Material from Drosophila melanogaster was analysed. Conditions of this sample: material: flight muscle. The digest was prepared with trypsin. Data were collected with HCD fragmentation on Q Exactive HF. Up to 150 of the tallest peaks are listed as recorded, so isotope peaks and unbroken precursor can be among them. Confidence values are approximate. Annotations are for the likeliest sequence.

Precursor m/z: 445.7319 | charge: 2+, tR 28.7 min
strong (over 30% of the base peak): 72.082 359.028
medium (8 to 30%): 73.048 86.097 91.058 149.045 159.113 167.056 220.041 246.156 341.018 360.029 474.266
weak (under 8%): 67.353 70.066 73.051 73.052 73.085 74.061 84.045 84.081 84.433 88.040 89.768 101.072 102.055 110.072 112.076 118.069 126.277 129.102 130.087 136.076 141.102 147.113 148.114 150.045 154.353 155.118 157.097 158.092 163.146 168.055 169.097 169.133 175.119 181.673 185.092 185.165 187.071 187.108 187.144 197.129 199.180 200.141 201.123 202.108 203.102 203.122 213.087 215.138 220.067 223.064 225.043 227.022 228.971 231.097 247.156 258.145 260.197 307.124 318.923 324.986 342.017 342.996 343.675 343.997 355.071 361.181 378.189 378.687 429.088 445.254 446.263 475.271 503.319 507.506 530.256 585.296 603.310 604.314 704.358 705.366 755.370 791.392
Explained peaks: 72.082 imm. V, 74.061 imm. T, 84.045 imm. E-H2O, 86.097 imm. L/I, 88.040 imm. D, 102.055 imm. E, 158.092 y1-NH3+, 159.113 a2+, 169.097 b2-H2O+, 175.119 y1+, 187.108 b2+, 246.156 y2+, 343.675 y6-H2O++, 361.181 y3+, 474.266 y4+, 475.271 y4+ M+1, 585.296 y5-H2O+, 603.310 y5+, 604.314 y5+ M+1, 704.358 y6+, 705.366 y6+ M+1, 791.392 y7+
Leading candidate: VSTEIDAR [near certain, 99%]
Mods: none
Calculated monoisotopic mass: 889.4505 Da
Precursor error: -1.4 ppm
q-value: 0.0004
Organism: Drosophila melanogaster
Precursor neutral mass: 889.449 Da
Stretches of unproven order: none